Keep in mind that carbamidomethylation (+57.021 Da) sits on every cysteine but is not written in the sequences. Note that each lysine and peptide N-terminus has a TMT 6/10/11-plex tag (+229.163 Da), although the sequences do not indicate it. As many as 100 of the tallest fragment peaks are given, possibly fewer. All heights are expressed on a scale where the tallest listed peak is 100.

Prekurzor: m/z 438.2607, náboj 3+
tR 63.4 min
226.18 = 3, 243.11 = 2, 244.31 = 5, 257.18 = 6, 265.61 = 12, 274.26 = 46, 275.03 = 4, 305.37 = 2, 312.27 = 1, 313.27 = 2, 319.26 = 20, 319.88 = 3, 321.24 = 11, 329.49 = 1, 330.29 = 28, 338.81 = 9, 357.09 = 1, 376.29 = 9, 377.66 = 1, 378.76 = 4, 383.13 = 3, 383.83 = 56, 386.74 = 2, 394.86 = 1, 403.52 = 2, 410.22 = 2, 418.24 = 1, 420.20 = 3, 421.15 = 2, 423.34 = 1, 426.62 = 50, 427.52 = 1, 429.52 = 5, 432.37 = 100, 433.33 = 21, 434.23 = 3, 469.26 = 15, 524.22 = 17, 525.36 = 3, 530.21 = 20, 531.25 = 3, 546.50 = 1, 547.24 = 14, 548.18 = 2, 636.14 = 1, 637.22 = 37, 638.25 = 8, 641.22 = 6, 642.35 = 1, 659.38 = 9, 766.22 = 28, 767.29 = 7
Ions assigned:
274.26 → y3²⁺
319.26 → b3²⁺
338.81 → y4²⁺
376.29 → y1
383.83 → b4²⁺
432.37 → p-H2O³⁺
469.26 → b6²⁺ or y6²⁺
524.22 → b2
525.36 → b2+i
530.21 → y3-NH3
531.25 → y3-NH3+i
547.24 → y3
548.18 → y3+i
637.22 → b3
638.25 → b3+i
766.22 → b4
767.29 → b4+i
Rank 1: FFLENGK, probability 0.99
PTMs: only the fixed ones
Calculated monoisotopic mass: 1311.7593 Da
Precursor error: +0.8 ppm
Protein's organism: Mus musculus

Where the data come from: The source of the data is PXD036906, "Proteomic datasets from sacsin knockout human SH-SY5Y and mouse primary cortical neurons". Organism: Mus musculus. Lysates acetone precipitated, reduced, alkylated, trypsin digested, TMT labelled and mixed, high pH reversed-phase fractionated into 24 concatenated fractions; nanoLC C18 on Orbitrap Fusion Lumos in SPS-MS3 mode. The protease used was trypsin. Fragmentation technique: CID. Expect fragment mass errors of up to 0.5 m/z.